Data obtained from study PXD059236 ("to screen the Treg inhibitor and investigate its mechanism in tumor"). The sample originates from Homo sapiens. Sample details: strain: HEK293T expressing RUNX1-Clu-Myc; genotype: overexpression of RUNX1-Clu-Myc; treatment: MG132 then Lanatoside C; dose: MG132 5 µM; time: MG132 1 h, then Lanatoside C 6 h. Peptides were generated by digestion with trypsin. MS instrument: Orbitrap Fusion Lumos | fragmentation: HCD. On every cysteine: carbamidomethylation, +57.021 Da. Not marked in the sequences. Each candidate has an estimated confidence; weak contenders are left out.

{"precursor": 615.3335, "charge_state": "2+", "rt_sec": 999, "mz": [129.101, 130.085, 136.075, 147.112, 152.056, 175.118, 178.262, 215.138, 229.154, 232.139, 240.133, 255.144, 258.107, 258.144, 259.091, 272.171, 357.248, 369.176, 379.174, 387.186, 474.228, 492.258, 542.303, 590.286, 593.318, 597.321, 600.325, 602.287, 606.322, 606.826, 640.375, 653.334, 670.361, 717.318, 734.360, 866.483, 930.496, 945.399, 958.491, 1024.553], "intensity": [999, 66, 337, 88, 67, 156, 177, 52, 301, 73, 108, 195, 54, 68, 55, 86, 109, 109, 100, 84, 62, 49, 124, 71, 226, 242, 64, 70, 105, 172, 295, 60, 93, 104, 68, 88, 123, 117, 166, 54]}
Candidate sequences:
#1 TSSASRPASLPR 90%
Molecular formula: C50H88N18O18
Calculated mass: 1228.6524 Da
Precursor mass error: +0.0 ppm
Explained intensity: 25%
Precursor neutral mass: 1228.652 Da
Order not shown by the fragments: T1-R6, P7-L10
Fragment ions: y1 +R = 175.118, y2 +P = 272.171, y6 = 640.375, b6 = 590.286, b10 = 958.491, y2-NH3 = 255.144, y8-NH3 = 866.483, y10-NH3 = 1024.553, b3-H2O = 258.107, a10 = 930.496, precursor-H2O(2+) = 606.322